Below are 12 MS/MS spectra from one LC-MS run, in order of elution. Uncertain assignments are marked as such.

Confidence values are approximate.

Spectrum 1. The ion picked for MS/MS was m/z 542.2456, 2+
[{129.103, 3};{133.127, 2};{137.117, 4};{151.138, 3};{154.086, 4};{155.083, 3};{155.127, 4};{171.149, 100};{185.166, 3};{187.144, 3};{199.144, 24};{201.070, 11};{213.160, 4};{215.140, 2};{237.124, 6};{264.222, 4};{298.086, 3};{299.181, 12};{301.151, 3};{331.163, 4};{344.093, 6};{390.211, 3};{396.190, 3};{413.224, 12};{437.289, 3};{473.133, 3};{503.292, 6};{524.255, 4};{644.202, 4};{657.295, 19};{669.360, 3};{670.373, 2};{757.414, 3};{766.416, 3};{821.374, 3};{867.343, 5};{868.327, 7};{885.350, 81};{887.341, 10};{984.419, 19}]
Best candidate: VVC[+125.0477]DENGSK[+8.0142] (highly likely)
Marked peaks:
171.149  a2
885.350  y7
199.144  b2
984.419  y8
657.295  y6
413.224  y4
299.181  y3
868.327  y7-NH3
344.093  internal C[+125.0477]D
867.343  y7-H2O
137.117  y1-H2O
524.255  y5-H2O
155.127  y1
473.133  internal C[+125.0477]DE

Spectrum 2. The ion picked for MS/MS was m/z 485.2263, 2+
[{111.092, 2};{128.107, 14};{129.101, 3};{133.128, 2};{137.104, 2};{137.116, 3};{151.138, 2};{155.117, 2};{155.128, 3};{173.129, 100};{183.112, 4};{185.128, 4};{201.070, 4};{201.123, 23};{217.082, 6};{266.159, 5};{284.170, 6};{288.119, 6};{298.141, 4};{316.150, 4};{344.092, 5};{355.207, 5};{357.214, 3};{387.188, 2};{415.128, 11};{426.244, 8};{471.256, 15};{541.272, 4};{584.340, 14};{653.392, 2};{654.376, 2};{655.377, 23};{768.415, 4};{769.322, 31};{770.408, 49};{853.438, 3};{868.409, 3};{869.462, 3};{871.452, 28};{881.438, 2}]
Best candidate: TVC[+125.0477]DAAEK[+8.0142] (highly likely)
Marked peaks:
173.129  a2
769.322  y6
201.123  b2
415.128  internal C[+125.0477]DA
426.244  y4
284.170  y2
344.092  internal C[+125.0477]D
355.207  y3
266.159  y2-H2O
183.112  b2-H2O
541.272  y5
155.128  y1
137.116  y1-H2O

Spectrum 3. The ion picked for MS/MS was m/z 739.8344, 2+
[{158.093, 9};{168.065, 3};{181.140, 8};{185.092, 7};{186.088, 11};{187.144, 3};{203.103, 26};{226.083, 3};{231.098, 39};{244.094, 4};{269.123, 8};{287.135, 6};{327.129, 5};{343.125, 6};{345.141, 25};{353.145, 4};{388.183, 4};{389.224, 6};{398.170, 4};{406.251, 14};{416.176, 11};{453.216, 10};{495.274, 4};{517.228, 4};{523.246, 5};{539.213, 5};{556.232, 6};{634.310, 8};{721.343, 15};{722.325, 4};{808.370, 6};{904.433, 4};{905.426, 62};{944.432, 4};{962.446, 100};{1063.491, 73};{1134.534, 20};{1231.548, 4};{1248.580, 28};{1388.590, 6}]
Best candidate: TENATGPSSC[+125.0477]PQR[+6.0201] (highly likely)
Marked peaks:
962.446  y8
1063.491  y9
905.426  y7
231.098  b2
1248.580  y11
203.103  a2
345.141  b3
1134.534  y10
721.343  y5
406.251  y3
186.088  internal NA
416.176  b4
453.216  y7^2+
158.093  internal NA-CO
181.140  y1
269.123  internal NAT-H2O
634.310  y4
185.092  internal PS
808.370  y6
287.135  internal NAT
556.232  b6-H2O
389.224  y3-NH3
523.246  y9-H2O^2+
327.129  b3-H2O
1231.548  y11-NH3
517.228  b5
944.432  y8-H2O
388.183  a4
244.094  internal EN
398.170  b4-H2O
226.083  internal EN-H2O

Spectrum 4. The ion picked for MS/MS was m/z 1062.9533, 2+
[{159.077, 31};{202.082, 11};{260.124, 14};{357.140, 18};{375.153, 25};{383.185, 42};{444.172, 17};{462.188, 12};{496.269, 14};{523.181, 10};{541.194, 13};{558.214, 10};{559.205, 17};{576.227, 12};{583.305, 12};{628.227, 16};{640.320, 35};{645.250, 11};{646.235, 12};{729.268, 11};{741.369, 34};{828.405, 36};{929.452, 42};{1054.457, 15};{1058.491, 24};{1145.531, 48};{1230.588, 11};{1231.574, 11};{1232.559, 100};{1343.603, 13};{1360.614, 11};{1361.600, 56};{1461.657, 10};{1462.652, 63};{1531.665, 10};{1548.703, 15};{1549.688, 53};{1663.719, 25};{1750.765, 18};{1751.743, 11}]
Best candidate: TGTDSNSTESSETSTGSLC[+125.0477]K[+8.0142] (highly likely)
Marked peaks:
1232.559  y11
1462.652  y13
1361.600  y12
1549.688  y14
1145.531  y10
929.452  y8
383.185  y2
828.405  y7
640.320  y5
741.369  y6
159.077  b2
375.153  b4
1663.719  y15
1058.491  y9
357.140  b4-H2O
1750.765  y16
559.205  b6-NH3
444.172  b5-H2O
1054.457  parent-NH3^2+
496.269  y3
260.124  b3
1343.603  y12-H2O
462.188  b5
583.305  y4
576.227  b6
646.235  b7-NH3
645.250  b7-H2O
202.082  internal SN
558.214  b6-H2O
1531.665  y14-H2O

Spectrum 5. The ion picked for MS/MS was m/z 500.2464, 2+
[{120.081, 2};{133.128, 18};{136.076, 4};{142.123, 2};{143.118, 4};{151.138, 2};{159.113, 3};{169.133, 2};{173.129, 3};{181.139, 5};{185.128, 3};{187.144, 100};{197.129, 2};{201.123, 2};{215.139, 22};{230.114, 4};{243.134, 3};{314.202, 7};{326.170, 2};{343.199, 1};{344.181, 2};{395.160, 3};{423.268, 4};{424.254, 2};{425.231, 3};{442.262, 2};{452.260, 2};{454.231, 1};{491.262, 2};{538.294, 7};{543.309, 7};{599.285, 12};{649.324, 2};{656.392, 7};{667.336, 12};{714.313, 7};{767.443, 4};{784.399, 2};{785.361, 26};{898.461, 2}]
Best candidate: TLADSVC[+125.0477]R[+10.0083] (about even)
Marked peaks:
187.144  a2
215.139  b2
599.285  y4
714.313  y5
185.128  y1
197.129  b2-H2O

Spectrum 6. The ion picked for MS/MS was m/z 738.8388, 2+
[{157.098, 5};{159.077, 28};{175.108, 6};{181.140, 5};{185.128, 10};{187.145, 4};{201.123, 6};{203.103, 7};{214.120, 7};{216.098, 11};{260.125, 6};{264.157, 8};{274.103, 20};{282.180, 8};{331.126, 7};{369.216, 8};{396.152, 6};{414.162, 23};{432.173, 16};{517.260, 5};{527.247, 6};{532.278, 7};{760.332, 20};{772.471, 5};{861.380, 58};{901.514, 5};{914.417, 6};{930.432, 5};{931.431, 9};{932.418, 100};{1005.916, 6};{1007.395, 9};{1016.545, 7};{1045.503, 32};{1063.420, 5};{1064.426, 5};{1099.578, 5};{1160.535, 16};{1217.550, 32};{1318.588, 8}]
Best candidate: TGTGDIATC[+125.0477]YSPR[+10.0083] (highly likely)
Marked peaks:
932.418  y7
861.380  y6
1217.550  y10
1045.503  y8
159.077  b2
414.162  b5-H2O
760.332  y5
274.103  internal TGD
432.173  b5
1160.535  y9
216.098  internal GTG
185.128  y1
282.180  y2
369.216  y3
1318.588  y11
331.126  internal GTGD
532.278  y4
527.247  b6-H2O
260.125  b3

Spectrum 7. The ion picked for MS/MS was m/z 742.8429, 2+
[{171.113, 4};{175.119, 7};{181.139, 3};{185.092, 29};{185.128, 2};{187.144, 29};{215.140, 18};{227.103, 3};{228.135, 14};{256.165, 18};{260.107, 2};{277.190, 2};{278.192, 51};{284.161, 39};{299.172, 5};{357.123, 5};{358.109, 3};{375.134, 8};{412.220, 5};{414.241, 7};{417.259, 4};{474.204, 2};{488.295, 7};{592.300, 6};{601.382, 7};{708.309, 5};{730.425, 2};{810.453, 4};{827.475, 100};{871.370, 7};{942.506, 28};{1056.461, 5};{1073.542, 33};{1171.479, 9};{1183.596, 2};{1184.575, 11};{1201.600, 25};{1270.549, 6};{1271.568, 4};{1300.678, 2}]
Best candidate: TLVDNAYSC[+125.0477]DPR[+6.0201] (highly likely)
Marked peaks:
278.192  y2
187.144  a2
215.140  b2
1171.479  y9
871.370  y6
1270.549  y10
708.309  y5
1056.461  y8
181.139  y1

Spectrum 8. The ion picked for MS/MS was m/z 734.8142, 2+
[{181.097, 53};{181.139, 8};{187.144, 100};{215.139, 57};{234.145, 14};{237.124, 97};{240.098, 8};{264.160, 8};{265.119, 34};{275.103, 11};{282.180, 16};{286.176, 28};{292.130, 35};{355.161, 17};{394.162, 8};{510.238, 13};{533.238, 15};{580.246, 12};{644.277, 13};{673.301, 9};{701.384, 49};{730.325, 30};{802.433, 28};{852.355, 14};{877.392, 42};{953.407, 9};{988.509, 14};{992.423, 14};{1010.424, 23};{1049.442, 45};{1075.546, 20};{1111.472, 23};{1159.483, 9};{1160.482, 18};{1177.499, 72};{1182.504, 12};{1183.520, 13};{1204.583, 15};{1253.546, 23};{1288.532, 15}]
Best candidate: YQQGDFGYC[+125.0477]PR[+10.0083] (highly likely)
Marked peaks:
1177.499  y9
1049.442  y8
877.392  y6
292.130  b2
730.325  y5
1160.482  y9-NH3
282.180  y2
1288.532  y10-NH3
992.423  y7
510.238  y3
644.277  y10-H2O^2+
580.246  y9-H2O^2+
275.103  b2-NH3
1159.483  y9-H2O
673.301  y4

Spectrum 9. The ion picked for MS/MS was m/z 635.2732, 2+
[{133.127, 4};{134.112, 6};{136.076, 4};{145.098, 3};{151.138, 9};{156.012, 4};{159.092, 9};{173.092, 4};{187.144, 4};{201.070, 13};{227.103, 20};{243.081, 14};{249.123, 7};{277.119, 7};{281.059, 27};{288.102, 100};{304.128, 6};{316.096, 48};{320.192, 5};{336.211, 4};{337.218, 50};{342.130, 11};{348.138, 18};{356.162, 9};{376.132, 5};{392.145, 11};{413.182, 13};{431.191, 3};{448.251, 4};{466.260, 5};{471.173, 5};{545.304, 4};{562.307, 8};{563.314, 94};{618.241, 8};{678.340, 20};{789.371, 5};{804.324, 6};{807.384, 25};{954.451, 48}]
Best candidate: SC[+125.0477]FEDPEWK[+4.0251] (highly likely)
Marked peaks:
288.102  a2
563.314  y4
337.218  y2
316.096  b2
954.451  y7
807.384  y6
678.340  y5
227.103  internal PE
348.138  internal C[+125.0477]F-CO
413.182  internal PEW
342.130  internal EDP
392.145  internal FED
159.092  imm. W
151.138  y1
277.119  internal FE
249.123  internal FE-CO
134.112  y1-NH3
320.192  y2-NH3
466.260  y3
789.371  y6-H2O
376.132  internal C[+125.0477]F
471.173  internal EDPE
133.127  y1-H2O
545.304  y4-H2O
448.251  y3-H2O

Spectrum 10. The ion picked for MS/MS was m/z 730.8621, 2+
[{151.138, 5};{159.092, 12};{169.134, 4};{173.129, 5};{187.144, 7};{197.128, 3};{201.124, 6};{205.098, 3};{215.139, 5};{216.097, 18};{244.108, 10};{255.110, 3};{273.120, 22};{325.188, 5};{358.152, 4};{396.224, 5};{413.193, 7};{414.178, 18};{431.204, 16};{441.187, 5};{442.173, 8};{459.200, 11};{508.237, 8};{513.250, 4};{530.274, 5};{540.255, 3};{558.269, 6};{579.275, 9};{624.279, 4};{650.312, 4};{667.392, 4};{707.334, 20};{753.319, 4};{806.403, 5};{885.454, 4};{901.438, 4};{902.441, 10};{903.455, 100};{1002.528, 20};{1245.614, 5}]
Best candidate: TNGWVPVGAAC[+125.0477]EK[+4.0251] (highly likely)
Marked peaks:
903.455  y8
273.120  b3
707.334  y6
1002.528  y9
216.097  b2
431.204  a4
159.092  imm. W
459.200  b4
244.108  internal GW
579.275  y4
508.237  y3
442.173  b4-NH3
558.269  b5
806.403  y7
325.188  internal PVGA
1245.614  y11
396.224  internal PVGAA
441.187  b4-H2O
151.138  y1
530.274  a5
358.152  internal NGW
885.454  y8-H2O
169.134  internal VP-CO
650.312  y5
624.279  internal PVGAAC[+125.0477]
255.110  b3-H2O
197.128  internal VP
540.255  b5-H2O

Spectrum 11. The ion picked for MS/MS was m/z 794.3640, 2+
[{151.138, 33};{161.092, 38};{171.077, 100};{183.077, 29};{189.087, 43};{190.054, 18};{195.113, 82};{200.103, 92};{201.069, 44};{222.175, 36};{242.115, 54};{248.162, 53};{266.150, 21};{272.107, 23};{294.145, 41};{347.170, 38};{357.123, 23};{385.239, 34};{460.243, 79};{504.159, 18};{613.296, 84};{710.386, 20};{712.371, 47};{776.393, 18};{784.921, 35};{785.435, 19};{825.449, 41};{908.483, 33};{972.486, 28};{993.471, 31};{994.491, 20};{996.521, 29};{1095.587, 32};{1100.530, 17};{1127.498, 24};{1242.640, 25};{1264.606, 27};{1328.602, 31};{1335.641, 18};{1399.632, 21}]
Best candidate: STAC[+125.0477]QM[+15.9949]LVC[+125.0477]YAK[+4.0251] (highly likely)
Marked peaks:
171.077  b2-H2O
613.296  y4
242.115  b3-H2O
712.371  y5
189.087  b2
825.449  y6
161.092  a2
222.175  y2
385.239  y3
908.483  y7-CH4SO
151.138  y1
1328.602  y9
972.486  y7
1264.606  y9-CH4SO
357.123  internal C[+125.0477]Q
1399.632  y10
504.159  internal C[+125.0477]QM[+15.9949]
1335.641  y10-CH4SO

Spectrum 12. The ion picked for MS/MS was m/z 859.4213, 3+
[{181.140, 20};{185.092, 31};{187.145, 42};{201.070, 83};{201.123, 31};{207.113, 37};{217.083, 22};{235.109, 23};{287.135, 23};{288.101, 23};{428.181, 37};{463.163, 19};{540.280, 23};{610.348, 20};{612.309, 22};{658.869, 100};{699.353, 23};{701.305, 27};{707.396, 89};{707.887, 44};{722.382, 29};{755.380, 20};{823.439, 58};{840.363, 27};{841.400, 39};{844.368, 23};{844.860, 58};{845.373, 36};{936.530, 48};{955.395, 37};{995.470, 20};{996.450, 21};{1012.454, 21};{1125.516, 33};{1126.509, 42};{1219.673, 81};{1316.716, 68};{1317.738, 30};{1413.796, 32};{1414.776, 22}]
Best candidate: SFC[+125.0477]PGGTDSVSPPPSVITQENLGR[+6.0201] (highly likely)
Marked peaks:
658.869  y12^2+
707.396  y13^2+
1219.673  y11
1316.716  y12
823.439  y7
936.530  y8
428.181  internal PGGTD
207.113  a2
1413.796  y13
185.092  internal SP
722.382  y6
235.109  b2
217.083  internal TD
610.348  y11^2+
181.140  y1
463.163  b3

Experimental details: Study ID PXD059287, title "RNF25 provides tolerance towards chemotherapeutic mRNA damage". Taxon: Homo sapiens. SILAC HAP1 lysates (RIPA, 500 mM NaCl, sonication) pooled 1:1:1, acetone precipitated, trypsin digested; diGly antibody or TiO2 enrichment, SCX fractionation, StageTips; nanoLC C18 55 cm, DDA top15 HCD on Orbitrap. Recorded for this sample: strain: HAP1; material: cells; dose: 5 µM; time: 4 hours; extract: diGly (ubiquitin remnant) peptide enrichment. Protease for the digest: trypsin. The instrument in this experiment was Q Exactive Plus; ions were fragmented by HCD.